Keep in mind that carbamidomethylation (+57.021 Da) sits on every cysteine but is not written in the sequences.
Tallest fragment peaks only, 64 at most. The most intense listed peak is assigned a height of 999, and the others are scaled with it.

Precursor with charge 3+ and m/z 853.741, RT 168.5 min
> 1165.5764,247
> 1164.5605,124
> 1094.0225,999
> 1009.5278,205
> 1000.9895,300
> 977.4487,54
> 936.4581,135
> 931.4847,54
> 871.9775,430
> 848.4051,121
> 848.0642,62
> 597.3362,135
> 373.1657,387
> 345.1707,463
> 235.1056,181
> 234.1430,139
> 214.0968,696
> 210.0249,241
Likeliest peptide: WWWEESTQKECGLHAGNLISK [0.60]
Fragment assignments: 234.1430 -> y2; 345.1707 -> a2; 373.1657 -> b2; 848.0642 -> p-NH3+++; 848.4051 -> p-NH3+++ isotope; 936.4581 -> y17++; 1000.9895 -> y18++; 1094.0225 -> y19++

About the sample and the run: Sample organism: Pseudomonas putida KT2440. Conditions of this sample: strain: PaW85 (KT2440 isogenic); material: whole cells; genotype: rluA deletion; medium: M9 glucose + casamino acids; time: mid-log phase. Proteolysis was carried out with trypsin. Mass spectrometer used: LTQ Orbitrap XL.